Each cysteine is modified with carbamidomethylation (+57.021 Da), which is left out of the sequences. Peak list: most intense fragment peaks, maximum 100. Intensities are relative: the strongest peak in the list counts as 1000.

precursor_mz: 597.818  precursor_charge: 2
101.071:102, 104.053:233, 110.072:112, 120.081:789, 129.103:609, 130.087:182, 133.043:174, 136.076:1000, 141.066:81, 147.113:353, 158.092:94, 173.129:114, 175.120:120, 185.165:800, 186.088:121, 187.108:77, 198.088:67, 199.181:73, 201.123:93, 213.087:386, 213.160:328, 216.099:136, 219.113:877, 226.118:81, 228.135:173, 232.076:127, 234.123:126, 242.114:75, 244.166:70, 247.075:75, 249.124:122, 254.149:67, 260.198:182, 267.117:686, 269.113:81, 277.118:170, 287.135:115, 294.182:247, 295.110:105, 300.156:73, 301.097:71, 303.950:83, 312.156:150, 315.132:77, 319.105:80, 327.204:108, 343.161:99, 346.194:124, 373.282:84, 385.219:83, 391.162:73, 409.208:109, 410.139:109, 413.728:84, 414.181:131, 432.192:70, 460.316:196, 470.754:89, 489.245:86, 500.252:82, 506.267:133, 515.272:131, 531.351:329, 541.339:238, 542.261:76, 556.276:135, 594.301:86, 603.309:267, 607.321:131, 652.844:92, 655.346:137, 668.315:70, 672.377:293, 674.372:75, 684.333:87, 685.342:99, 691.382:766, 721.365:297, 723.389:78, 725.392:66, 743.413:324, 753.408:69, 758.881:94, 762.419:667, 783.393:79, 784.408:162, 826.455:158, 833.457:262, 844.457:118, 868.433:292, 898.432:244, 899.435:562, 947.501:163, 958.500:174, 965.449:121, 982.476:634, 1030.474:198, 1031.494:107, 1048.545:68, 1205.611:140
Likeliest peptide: VLNFNTW(+31.99)IR (75%)
Interpreted peaks: 120.081 imm(F); 158.092 y_1-NH3; 175.120 y_1; 185.165 a_2; 213.160 b_2; 327.204 b_3; 489.245 y_3-NH3; 607.321 y_4; 721.365 y_5; 868.433 y_6; 965.449 y_7-NH3; 982.476 y_7

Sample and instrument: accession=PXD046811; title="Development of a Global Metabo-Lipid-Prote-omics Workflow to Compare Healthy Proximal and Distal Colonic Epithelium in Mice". This sample is of Mus musculus origin. The sample: genotype: wild type; health: healthy. Digestion enzyme: trypsin. Instrument: Q Exactive HF-X (fragmentation by HCD).